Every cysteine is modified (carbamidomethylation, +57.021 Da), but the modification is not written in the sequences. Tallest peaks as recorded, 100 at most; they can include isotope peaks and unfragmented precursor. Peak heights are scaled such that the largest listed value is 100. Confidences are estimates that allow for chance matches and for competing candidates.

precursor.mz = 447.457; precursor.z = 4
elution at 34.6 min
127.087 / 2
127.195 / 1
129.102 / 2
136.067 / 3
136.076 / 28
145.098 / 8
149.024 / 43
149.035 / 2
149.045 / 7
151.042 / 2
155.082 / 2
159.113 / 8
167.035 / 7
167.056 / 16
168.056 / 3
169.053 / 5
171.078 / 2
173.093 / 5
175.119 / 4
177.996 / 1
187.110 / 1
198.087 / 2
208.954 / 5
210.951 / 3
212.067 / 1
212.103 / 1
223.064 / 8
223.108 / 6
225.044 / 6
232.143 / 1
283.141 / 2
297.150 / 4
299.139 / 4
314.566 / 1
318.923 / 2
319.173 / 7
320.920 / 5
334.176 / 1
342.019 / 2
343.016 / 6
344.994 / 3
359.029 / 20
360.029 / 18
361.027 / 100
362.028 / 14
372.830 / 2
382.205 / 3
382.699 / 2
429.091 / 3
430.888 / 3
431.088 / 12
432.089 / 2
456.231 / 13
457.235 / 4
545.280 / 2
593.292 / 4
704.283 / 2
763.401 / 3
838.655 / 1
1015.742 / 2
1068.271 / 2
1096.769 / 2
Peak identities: immonium Y 136.076, a2 145.098, b2-H2O 155.082, b2 173.093, y1 175.119, y2 232.143, b3-H2O 283.141, y5^2 297.150, y3 319.173, y7^2 382.205, y4 456.231, y4 M+1 457.235, y5 593.292, y7 763.401
Potential peptides:
* ATQSYNNNMGLHHSGR [0.90]
Modified residues: none
Chemical formula: C72H111N27O25S
Explained intensity: 20%
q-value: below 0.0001
Protein: Uncharacterized protein (LtaPh_3301000, A0A640KPW1)
Protein's organism: Leishmania tarentolae

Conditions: Species in the dataset: Leishmania tarentolae and Trypanosoma cruzi cruzi. Cryo-EM study of mitoribosomes purified from the kinetoplastid parasites Leishmania tarentolae and Trypanosoma cruzi. Proteomics of the purified mitoribosome samples identifies their protein composition. The two species are analysed separately, without a treatment comparison. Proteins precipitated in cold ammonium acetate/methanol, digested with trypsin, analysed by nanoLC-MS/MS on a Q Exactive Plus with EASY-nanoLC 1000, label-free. Proteins were proteolysed with trypsin.